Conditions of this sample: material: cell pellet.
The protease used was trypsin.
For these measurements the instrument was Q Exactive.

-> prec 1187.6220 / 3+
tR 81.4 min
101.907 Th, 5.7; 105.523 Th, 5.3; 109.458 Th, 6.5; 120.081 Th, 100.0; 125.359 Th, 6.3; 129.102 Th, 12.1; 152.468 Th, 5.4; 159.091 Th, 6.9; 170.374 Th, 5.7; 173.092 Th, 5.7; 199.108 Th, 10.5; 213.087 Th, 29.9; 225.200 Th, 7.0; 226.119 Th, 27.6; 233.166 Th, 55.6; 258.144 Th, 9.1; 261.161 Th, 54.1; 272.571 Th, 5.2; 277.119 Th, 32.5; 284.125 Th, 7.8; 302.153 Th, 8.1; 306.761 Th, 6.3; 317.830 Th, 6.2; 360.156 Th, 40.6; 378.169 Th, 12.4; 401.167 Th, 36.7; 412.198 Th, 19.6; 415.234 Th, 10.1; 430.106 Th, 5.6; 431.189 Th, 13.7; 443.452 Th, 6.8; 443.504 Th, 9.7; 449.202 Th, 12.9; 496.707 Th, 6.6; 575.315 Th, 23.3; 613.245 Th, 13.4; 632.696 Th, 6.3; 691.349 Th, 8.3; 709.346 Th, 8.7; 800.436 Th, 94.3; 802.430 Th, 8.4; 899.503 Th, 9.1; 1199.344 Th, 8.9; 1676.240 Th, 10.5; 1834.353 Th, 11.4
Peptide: FIFETAPDPTSDVGVAGAQQFILEKVPQWIEK [tentative]
Matched peaks: y4 575.32, y6 800.44, y7 899.50, b2 261.16, y1-H2O 129.10, y2-H2O 258.14, b6-H2O 691.35, a2 233.17, internal TA 173.09, internal PT 199.11, internal PD 213.09, internal PQ 226.12, internal FE 277.12, internal APD 284.13, internal FET-H2O 360.16, internal FET 378.17, internal DPTS 401.17, internal PQW 412.20, internal FETA 449.20, imm F 120.08, imm W 159.09